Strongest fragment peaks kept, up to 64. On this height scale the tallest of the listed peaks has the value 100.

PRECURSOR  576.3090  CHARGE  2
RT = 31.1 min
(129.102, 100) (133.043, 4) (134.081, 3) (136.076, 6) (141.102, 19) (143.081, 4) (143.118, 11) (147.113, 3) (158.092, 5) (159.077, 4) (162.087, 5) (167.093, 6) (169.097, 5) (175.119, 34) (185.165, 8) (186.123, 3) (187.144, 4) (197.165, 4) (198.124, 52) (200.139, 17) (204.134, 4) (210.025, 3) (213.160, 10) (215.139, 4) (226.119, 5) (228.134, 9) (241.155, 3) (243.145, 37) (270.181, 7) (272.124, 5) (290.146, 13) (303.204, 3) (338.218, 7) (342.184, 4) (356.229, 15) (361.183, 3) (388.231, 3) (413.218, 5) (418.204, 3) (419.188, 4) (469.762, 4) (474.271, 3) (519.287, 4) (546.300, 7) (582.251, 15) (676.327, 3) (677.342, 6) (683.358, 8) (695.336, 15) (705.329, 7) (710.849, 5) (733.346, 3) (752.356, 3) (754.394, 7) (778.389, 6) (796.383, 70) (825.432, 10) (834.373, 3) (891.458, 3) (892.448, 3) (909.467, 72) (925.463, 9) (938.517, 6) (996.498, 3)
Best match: [Carbamidomethyl]-GKITLYEDR
Chance of being right: 80%
Could also be: GK[Carbamidomethyl]ITLYEDR (confidence 5%); something unlisted (confidence 15%)
Species: Homo sapiens
Identified fragments, taking the likeliest candidate:
- y1, 175.119
- y2, 290.146
- y3, 419.188
- y4, 582.251
- y5, 695.336
- y6, 796.383
- y7, 909.467
- y8 2+, 519.287
- b2, 243.145
- b3, 356.229
- y1-NH3, 158.092
- y7-H2O, 891.458
- y7-NH3, 892.448
- b2-NH3, 226.119
- b3-H2O, 338.218
- internal-IT-CO, 187.144
- internal-IT, 215.139
- immonium Y, 136.076

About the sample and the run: The biological material was derived from Homo sapiens. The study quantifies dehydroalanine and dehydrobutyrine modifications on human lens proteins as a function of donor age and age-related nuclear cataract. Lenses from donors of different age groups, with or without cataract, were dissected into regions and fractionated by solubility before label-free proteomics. Sample conditions: material: lens fiber cells; extract: urea-insoluble fraction; lens region: cortex. Protease used: trypsin. Which instrument and fragmentation? Q Exactive and HCD.